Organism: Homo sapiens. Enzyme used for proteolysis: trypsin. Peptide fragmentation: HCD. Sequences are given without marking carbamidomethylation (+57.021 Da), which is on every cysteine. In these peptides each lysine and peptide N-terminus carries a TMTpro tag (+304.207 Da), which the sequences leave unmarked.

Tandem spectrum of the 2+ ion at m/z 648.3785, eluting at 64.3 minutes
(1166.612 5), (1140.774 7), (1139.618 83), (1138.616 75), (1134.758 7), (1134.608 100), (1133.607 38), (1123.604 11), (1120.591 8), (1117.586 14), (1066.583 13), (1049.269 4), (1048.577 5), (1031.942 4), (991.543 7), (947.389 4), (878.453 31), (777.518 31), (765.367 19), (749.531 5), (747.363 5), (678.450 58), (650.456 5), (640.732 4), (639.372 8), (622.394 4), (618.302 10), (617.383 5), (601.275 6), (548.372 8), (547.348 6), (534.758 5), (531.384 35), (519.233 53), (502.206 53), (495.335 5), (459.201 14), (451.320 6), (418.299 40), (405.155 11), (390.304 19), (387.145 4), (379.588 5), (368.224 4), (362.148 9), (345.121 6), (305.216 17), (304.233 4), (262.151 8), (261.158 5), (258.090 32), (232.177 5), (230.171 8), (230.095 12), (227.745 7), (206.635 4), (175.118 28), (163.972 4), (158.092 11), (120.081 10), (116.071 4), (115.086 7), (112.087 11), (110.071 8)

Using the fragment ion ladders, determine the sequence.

The precursor at m/z 648.3785 with charge 2+ has a neutral mass of 1294.742 Da.

y ladder, read from the C-terminal end, beginning with water plus a proton (19.018):
y1 175.118: +156.100 = R
y2 262.151: +87.033 = S
y4 519.233: +257.082 = a mass that would fit C(+57.02) + P, or E + Q
y5 618.302: +99.069 = V
y6 765.367: +147.065 = F
y7 878.453: +113.086 = L/I
Delta (MH+ - last y): 417.30 = L/I with the terminal +304.21

Here is the b series, read from the N-terminus and starting from a proton (1.007):
b1 418.299: +417.292 = L/I with the terminal +304.21
b2 531.384: +113.085 = L/I
b3 678.450: +147.066 = F
b4 777.518: +99.068 = V

Sequence with mass gaps: LLFV<gap 257.082>SR. L stands for leucine or isoleucine, which have the same mass.

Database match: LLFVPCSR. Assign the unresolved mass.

The gap of 257.082 is PC[Carbamidomethyl], calculated 257.083.
Calculated mass 1294.739 Da; observed 1294.742 Da.

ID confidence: secure, 99%
Matched peaks: 678.45 (b3) | 502.21 (y4-17) | 519.23 (y4) | 418.30 (b1) | 531.38 (b2) | 258.09 (internal-PC) | 878.45 (y7) | 777.52 (b4) | 175.12 (y1) | 765.37 (y6) | 390.30 (a1) | 305.22 (cleaved tag) | 230.10 (internal-PC-28) | 112.09 (imm R-17) | 158.09 (y1-17) | 405.16 (y3-17) | 120.08 (imm F) | 618.30 (y5) | 262.15 (y2) | 639.37 (prec-18^2) | 345.12 (internal-PCS) | 601.28 (y5-17) | 747.36 (y6-18) | 261.16 (internal-LF) | 650.46 (a3)